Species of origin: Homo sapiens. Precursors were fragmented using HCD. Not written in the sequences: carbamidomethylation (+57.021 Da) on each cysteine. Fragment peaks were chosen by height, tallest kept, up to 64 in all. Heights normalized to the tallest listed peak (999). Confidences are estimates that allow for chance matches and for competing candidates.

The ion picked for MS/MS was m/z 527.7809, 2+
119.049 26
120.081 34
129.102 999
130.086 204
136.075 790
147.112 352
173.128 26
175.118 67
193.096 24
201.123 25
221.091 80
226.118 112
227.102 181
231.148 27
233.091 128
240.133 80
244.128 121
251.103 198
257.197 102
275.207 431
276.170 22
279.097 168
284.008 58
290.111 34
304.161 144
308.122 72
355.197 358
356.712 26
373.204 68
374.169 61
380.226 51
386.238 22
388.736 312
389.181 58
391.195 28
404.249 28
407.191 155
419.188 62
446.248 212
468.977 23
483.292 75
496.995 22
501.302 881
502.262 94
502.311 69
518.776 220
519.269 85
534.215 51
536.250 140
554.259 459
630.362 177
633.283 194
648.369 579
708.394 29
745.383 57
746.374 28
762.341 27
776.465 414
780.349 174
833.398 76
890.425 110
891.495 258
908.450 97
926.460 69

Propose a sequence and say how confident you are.
YDKFPEKK
Confidence in the match: 0.99

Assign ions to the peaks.
120.081 (immonium F), 129.102 (y1-H2O), 130.086 (y1-NH3), 136.075 (immonium Y), 147.112 (y1), 227.102 (PE internal), 244.128 (DK internal), 251.103 (a2), 257.197 (y2-H2O), 275.207 (y2), 276.170 (KF internal), 279.097 (b2), 355.197 (PEK internal), 374.169 (FPE internal), 380.226 (y6-NH3²⁺), 386.238 (y3-H2O), 388.736 (y6²⁺), 389.181 (b3-H2O), 391.195 (DKF internal), 404.249 (y3), 407.191 (b3), 446.248 (y7²⁺), 483.292 (y4-H2O), 501.302 (y4), 502.262 (KFPE internal), 518.776 (prec-H2O²⁺), 519.269 (prec-NH3²⁺), 536.250 (b4-H2O), 554.259 (b4), 630.362 (y5-H2O), 648.369 (y5), 762.341 (b6-H2O), 776.465 (y6), 780.349 (b6), 891.495 (y7), 908.450 (b7)

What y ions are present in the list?
y1, y2, y3, y4, y5, y6 and y7.

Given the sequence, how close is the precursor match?
The calculated m/z equals 527.7820; accordingly, the error equals -2.1 ppm.

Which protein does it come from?
Transcriptional enhancer factor TEF-3 (TEAD4, Q15561), residues 271 to 278 (shared; other genes: 3).